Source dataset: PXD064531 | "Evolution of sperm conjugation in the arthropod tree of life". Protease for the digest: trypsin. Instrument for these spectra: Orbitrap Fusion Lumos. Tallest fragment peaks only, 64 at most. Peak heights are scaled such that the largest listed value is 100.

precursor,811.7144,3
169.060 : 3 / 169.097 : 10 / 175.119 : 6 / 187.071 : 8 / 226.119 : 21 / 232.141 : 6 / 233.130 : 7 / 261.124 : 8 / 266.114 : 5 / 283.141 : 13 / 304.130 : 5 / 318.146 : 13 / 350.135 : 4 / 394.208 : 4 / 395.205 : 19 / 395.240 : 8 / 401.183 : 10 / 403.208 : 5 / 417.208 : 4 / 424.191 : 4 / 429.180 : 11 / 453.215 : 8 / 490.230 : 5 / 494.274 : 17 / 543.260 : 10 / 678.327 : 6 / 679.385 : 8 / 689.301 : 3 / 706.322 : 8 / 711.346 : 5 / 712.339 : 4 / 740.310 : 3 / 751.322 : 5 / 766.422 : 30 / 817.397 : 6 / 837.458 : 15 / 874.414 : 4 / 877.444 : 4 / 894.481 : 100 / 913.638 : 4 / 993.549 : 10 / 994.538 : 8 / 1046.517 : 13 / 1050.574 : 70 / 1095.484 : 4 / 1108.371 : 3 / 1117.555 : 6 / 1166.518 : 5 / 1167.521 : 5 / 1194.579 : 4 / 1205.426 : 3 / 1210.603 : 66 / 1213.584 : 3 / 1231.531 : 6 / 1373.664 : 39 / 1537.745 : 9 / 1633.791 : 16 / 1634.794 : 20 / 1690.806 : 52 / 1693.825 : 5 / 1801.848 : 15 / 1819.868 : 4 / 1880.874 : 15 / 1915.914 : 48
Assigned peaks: [(175.12, "y1+ +R"), (232.14, "y2+ +G"), (395.21, "y3+ +Y"), (494.27, "y4+ +V"), (679.39, "y5+ +K[Carbamidomethyl]"), (766.42, "y6+ +S"), (837.46, "y7+ +A"), (894.48, "y8+ +G"), (993.55, "y9+ +V"), (1050.57, "y10+ +G"), (1210.60, "y11+ +C[Carbamidomethyl]"), (1373.66, "y12+ +Y"), (1633.79, "y14+ +PY"), (817.40, "y14++"), (1690.81, "y15+ +G"), (1915.91, "y17+ +PQ"), (187.07, "b2+ +EG"), (350.14, "b3+ +Y"), (678.33, "y12-H2O++"), (1801.85, "y16-NH3+"), (169.06, "b2-H2O+"), (429.18, "b4-H2O+"), (169.10, "internal PA"), (226.12, "internal PQ"), (233.13, "internal YP-CO"), (261.12, "internal YP"), (283.14, "internal PQG"), (318.15, "internal GYP"), (394.21, "internal PAPQ"), (543.26, "internal PQGPY"), (706.32, "internal PQGPYY"), (740.31, "internal PYYC[Carbamidomethyl]GV"), (1634.79, "y14+ isotope")]
Rank 1: EGYPAPQGPYYC[Carbamidomethyl]GVGASK[Carbamidomethyl]VYGR (90%)
Formula: C109H157N29O33S; Precursor mass error: -0.2 ppm; Explained intensity: 79%; Backbone bonds with an ion: 17 of 21; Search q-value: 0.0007; Protein: Glutamine synthetase (g.12758, A0A1B6FKB6); Protein positions: 183-204; Measured neutral mass: 2432.121 Da